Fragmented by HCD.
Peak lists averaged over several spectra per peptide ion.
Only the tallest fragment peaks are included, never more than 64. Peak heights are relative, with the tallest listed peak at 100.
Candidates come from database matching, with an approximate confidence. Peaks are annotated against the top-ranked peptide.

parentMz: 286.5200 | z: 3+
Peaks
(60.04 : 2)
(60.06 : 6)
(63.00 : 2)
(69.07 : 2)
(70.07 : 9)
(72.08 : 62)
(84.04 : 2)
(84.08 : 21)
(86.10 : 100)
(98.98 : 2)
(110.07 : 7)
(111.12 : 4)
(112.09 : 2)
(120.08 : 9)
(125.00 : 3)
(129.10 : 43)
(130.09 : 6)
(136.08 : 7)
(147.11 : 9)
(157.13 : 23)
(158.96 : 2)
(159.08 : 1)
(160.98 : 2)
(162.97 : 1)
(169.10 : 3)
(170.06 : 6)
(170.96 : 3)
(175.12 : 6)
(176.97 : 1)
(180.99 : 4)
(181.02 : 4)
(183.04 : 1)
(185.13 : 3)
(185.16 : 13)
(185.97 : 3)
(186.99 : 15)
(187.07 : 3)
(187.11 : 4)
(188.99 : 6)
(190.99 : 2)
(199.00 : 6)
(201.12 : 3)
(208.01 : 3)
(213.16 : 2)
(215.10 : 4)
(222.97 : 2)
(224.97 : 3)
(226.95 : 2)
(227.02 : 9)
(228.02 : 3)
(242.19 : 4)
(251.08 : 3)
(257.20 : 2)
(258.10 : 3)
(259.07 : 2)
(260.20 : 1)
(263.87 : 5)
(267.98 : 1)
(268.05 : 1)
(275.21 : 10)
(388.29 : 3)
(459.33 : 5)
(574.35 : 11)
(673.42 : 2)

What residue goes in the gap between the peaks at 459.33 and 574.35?
Here the gap is 115.02, a match for aspartate (D) with its residue mass of 115.03.

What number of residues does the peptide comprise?
8 amino acid residues.

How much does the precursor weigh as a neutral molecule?
856.538 Da [(m/z − 1.00728) × 3].

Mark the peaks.
147.11 = y1 +K, 275.21 = y2 +K, 388.29 = y3 +L, 459.33 = y4 +A, 574.35 = y5 +D, 673.42 = y6 +V, 185.13 = b2 +AL, 129.10 = y1-H2O, 130.09 = y1-NH3, 257.20 = y2-H2O, 157.13 = a2, 159.08 = internal-DA-CO, 185.16 = internal-LV-CO, 187.07 = internal-DA, 187.11 = internal-VD-CO, 213.16 = internal-LV, 215.10 = internal-VD, 242.19 = internal-LK, 72.08 = immonium V, 84.08 = immonium K-NH3, 86.10 = immonium L/I

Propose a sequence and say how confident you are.
ALVDALKK (99%)